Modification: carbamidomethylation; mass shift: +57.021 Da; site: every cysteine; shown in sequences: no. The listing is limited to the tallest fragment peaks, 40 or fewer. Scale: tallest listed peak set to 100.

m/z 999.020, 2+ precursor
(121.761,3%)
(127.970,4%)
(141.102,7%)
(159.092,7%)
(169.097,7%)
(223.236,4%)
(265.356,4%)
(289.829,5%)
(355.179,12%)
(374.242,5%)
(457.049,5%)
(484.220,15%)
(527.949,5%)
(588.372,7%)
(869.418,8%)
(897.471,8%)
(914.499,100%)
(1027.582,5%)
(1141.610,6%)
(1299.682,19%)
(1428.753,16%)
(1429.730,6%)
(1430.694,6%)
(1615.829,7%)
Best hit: LTPAWEGTNLPNDTLNLK (very likely)
PTMs: none; Molecular formula: C89H141N23O29; Intensity explained: 79%; Observed mass: 1996.025 Da
Identified fragments: int. PA-CO 141.102 | immonium W 159.092 | int. PA 169.097 | int. PAW 355.179 | y3 374.242 | int. PAWE 484.220 | y5 588.372 | y8-NH3 897.471 | y8 914.499 | y9 1027.582 | y10 1141.610 | y12 1299.682 | y13 1428.753

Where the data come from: The study covers Spodoptera frugiperda and Trichoplusia ni. Recorded for this sample: strain: High Five; material: cells; extract: tryptic peptides, high pH reversed-phase prefractionated; method: MaxQuant Andromeda peak list, HCD FTMS. The proteins underwent trypsin digestion. Multiply charged fragments may be listed at their singly charged m/z, since the data were charge-deconvoluted.